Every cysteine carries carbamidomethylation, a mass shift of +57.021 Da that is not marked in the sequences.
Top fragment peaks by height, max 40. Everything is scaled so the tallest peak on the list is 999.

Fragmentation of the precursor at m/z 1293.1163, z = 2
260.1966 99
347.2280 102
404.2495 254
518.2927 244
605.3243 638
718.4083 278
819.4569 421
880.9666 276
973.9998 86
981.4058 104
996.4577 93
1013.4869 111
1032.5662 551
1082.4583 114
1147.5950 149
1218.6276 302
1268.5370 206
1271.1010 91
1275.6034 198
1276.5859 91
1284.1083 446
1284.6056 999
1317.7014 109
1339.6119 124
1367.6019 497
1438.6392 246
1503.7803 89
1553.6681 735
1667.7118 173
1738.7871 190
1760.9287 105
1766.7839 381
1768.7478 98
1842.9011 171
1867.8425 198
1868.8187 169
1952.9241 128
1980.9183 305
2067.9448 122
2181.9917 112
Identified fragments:
260.20 → y2
347.23 → y3
404.25 → y4
518.29 → y5
605.32 → y6
718.41 → y7
819.46 → y8
1032.57 → y10
1147.60 → y11
1218.63 → y12
1317.70 → y13
1503.78 → y14
1760.93 → y16
880.97 → y16++
974.00 → y18++
981.41 → b8
1082.46 → b9
1268.54 → b10
1367.60 → b11
1438.64 → b12
1553.67 → b13
1667.71 → b14
1766.78 → b15
1867.84 → b16
1980.92 → b17
2067.94 → b18
2181.99 → b19
1339.61 → a11
1738.79 → a15
1952.92 → a17
1284.11 → parent-H2O++
1284.61 → parent-NH3++
Top candidate: MTYNEADRTWVADNVTLSNGSIK 0.99
Mods: none
Chemical formula: C110H173N31O39S
Monoisotopic mass: 2584.2228 Da
Mass error: -1.8 ppm
Cleavages seen: 16 of 22
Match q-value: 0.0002
Species: Segatella baroniae
Residues the ladder does not order: M1-E5, A6-D7, I22-K23

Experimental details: Species sampled: Segatella baroniae B14. Recorded for this sample: strain: B14; material: cells; medium: M2-B. Proteins were cut into peptides with trypsin. Run on Q Exactive HF, fragmented with HCD.